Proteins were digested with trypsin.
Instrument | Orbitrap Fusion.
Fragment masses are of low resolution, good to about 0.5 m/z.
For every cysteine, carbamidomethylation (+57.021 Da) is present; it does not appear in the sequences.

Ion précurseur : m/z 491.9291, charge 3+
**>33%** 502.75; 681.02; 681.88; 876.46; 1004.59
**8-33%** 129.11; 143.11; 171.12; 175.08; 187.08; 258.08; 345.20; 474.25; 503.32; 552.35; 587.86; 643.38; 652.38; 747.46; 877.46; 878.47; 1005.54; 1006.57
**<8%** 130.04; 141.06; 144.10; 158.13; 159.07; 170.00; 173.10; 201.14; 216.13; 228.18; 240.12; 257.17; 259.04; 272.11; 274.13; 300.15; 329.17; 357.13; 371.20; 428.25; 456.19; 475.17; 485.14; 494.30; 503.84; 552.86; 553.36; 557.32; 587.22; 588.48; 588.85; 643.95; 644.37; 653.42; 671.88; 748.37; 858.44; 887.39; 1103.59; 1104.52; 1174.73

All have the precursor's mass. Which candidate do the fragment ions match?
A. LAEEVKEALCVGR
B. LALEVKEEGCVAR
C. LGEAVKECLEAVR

C; LGEAVKECLEAVR. Matched b and y fragment ions: 2 for A, 7 for B and 20 for C.

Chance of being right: 0.99
Peak annotations: 681.02 (y(12)^2), 876.46 (y(7)), 1004.59 (y(8)), 502.75 (y(8)^2), 587.86 (y(10)^2), 747.46 (y(6)), 171.12 (b(2)), 474.25 (y(4)), 552.35 (y(9)^2), 877.46 (y(7)+i), 345.20 (y(3)), 652.38 (y(11)^2), 1005.54 (y(8)+i), 143.11 (a(2)), 175.08 (y(1)), 643.38 (y(11)-18^2), 748.37 (y(6)+i), 1103.59 (y(9)), 300.15 (b(3)), 671.88 (y(12)-18^2), 475.17 (y(4)+i), 858.44 (y(7)-18), 274.13 (y(2)), 887.39 (b(8)), 456.19 (y(4)-18), 173.10 (y(3)^2), 1174.73 (y(10)), 257.17 (y(2)-17), 1104.52 (y(9)+i), 371.20 (b(4)), 272.11 (a(3)), 158.13 (y(1)-17)